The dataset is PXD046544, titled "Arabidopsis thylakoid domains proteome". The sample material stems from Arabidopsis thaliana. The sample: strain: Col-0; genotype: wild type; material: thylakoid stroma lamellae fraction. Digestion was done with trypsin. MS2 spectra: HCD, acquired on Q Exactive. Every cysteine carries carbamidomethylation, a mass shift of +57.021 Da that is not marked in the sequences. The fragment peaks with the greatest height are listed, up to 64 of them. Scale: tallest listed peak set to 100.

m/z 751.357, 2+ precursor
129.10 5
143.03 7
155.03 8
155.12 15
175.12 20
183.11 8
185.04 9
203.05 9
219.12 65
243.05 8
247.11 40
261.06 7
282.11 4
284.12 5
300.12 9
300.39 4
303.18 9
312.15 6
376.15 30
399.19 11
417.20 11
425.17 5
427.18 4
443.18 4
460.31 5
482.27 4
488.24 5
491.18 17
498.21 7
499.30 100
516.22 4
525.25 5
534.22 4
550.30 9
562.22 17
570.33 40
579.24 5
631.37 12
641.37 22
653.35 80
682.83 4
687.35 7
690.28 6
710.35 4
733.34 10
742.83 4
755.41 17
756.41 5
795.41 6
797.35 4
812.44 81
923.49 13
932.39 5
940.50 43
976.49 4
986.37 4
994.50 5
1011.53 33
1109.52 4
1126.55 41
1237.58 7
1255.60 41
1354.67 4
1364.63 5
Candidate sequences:
1) M(+15.99)VEDAQGNAAPVQR 0.99
Modifications: oxidation on M1
Molecular formula: C60H100N20O23S
Monoisotopic mass: 1500.6991 Da
Share of listed intensity explained: 69%
Bonds covered: 12 of 13
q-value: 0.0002
Ions assigned: 499.30 y4, 812.44 y8, 219.12 a2, 940.50 y9, 1255.60 y12, 1126.55 y11, 247.11 b2, 570.33 y5, 1011.53 y10, 376.15 b3, 641.37 y6, 175.12 y1, 491.18 b4, 562.22 b5, 755.41 y7, 303.18 y2, 183.11 b2-CH4SO, 1237.58 y12-H2O, 690.28 b6, 312.15 b3-CH4SO, 795.41 y8-NH3, 994.50 y10-NH3, 932.39 b9, 1109.52 y11-NH3, 427.18 b4-CH4SO, 742.83 precursor-NH3²⁺, 1354.67 y13, 482.27 y4-NH3, 986.37 b10-NH3, 534.22 a5